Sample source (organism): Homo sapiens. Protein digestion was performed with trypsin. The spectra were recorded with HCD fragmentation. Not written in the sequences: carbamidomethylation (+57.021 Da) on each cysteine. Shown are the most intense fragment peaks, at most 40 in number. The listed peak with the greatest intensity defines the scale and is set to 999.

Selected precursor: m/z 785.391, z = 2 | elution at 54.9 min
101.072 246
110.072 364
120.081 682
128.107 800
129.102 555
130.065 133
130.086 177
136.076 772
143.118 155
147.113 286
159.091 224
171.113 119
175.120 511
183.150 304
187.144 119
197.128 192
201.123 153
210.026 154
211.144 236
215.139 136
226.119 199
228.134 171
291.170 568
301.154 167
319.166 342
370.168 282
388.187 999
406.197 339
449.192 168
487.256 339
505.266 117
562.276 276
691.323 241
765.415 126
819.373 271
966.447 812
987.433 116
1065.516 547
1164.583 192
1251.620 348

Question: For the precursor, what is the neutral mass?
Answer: It comes to 1568.767 Da, via (m/z − 1.00728) × 2.

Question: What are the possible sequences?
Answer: [+42.0106]-LYSVVFQEICNR (confidence 0.99)

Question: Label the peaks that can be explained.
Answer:
mz,ion
175.120,y1
449.192,y3
562.276,y4
691.323,y5
819.373,y6
966.447,y7
1065.516,y8
1164.583,y9
1251.620,y10
319.166,b2
406.197,b3
505.266,b4
301.154,b2-H2O
388.187,b3-H2O
487.256,b4-H2O
128.107,a1
291.170,a2
101.072,Q immonium
120.081,F immonium
136.076,Y immonium

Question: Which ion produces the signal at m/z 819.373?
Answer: Ion y6 is the peak at m/z 819.373: the last 6 residues (QEICNR), charge 1+.

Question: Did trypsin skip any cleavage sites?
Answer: Zero.

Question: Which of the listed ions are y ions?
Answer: y1, y3, y4, y5, y6, y7, y8, y9 and y10.

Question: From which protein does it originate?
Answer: Pseudouridine-5'-phosphatase (PUDP, Q08623), residues 25 to 36.